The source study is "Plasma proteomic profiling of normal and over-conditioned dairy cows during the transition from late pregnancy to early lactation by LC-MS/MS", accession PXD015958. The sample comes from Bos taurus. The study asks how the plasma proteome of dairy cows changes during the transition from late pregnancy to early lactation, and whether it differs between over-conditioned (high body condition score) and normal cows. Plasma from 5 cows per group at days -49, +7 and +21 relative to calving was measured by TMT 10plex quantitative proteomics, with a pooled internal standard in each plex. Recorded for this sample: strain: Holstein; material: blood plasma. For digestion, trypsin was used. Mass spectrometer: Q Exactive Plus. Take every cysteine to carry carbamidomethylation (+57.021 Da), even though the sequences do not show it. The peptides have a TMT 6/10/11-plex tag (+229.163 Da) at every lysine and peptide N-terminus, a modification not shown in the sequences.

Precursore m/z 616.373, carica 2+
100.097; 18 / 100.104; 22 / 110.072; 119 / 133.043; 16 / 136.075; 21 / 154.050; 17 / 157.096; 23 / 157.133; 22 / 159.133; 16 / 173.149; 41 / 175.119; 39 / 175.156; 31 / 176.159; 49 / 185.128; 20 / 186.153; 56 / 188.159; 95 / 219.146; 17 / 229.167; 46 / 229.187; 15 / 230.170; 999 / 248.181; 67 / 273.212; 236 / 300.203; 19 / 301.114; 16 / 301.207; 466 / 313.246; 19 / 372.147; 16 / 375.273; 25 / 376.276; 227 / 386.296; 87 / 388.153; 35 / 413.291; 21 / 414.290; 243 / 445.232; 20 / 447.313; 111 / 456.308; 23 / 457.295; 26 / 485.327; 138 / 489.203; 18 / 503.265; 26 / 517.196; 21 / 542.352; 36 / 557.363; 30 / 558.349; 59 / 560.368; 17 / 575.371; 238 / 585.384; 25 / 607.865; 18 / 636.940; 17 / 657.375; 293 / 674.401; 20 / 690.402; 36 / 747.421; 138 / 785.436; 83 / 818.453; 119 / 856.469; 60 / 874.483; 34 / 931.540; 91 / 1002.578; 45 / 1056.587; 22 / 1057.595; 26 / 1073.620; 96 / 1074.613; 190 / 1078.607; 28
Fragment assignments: {"int(LA-CO)": 157.133, "int(LA)": 185.128, "tag ion": 230.170, "a1": 273.212, "int(GDQ)": 301.114, "b1": 301.207, "y1": 376.276, "a2": 386.296, "b2": 414.290, "y2": 447.313, "b3": 485.327, "b4": 542.352, "y3-H2O": 557.363, "y3-NH3": 558.349, "y3": 575.371, "precursor-NH3++": 607.865, "b5": 657.375, "y4": 690.402, "y5": 747.421, "b6": 785.436, "y6": 818.453, "b7": 856.469, "y7": 931.540}
Top hit: ALAGDQAK - almost certain
PTMs: only the fixed ones | Calculated mass: 1230.7338 Da | Protein match: Pregnancy zone protein (LOC506828, F1MJK3) | Protein positions: 1169-1176 | Protein's organism: Bos taurus | Termini: one end was not made by the enzyme